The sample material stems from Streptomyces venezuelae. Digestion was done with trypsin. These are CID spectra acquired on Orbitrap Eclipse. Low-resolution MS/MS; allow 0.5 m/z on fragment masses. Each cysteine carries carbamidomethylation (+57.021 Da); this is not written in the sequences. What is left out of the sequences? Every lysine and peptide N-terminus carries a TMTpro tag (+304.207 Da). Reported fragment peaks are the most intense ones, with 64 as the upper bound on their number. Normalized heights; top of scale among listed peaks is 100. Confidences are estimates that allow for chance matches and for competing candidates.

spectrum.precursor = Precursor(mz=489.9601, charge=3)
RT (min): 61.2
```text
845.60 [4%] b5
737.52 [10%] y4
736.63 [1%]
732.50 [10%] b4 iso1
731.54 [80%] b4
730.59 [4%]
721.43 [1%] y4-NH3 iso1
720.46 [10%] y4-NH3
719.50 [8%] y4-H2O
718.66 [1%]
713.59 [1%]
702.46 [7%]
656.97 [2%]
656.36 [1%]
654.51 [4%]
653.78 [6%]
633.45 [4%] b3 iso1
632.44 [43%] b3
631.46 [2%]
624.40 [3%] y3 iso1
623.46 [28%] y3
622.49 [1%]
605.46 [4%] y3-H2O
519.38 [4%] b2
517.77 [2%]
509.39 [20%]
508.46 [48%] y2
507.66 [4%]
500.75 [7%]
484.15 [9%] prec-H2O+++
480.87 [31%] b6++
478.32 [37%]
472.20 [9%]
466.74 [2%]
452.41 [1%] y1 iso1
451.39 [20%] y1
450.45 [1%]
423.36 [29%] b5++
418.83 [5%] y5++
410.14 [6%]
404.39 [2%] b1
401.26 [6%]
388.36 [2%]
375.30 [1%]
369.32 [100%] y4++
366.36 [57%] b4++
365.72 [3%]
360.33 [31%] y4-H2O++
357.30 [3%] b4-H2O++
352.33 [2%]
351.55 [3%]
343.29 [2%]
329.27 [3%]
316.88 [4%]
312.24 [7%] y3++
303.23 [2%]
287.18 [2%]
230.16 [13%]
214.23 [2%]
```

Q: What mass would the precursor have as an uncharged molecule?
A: It comes to 1466.858 Da, via (m/z − 1.00728) × 3.

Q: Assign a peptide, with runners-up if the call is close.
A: VDLVNDGK (confidence 0.99)